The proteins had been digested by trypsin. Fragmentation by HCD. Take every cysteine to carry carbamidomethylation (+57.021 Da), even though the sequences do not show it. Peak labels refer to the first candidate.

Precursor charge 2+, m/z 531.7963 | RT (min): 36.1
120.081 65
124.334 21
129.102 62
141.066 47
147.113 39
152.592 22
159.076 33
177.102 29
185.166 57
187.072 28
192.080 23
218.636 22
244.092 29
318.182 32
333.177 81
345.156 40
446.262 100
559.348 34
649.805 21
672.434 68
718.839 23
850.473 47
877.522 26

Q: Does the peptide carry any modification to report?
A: No, there is none to report.

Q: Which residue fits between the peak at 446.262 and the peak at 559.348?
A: Gap: 113.086 | Match: leucine or isoleucine (L/I) | Residue mass: 113.084

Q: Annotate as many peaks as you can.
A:
mz,ion
147.113,y_1 +K
333.177,y_3 +EG
446.262,y_4 +L
559.348,y_5 +L
672.434,y_6 +L
187.072,b_2 +DA
244.092,b_3 +G
129.102,y_1-18
159.076,a_2
318.182,internal GFL
120.081,immonium F

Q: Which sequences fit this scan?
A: DAGFLLLEGK
Match confidence: near certain, 99%

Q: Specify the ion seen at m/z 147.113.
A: m/z 147.113 represents y_1, namely the last residue (K), charge 1+.

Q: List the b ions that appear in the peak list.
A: b2 and b3.

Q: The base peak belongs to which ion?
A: The annotation at m/z 446.262 is y_4, which stands for the last 4 residues (LEGK), charge 1+.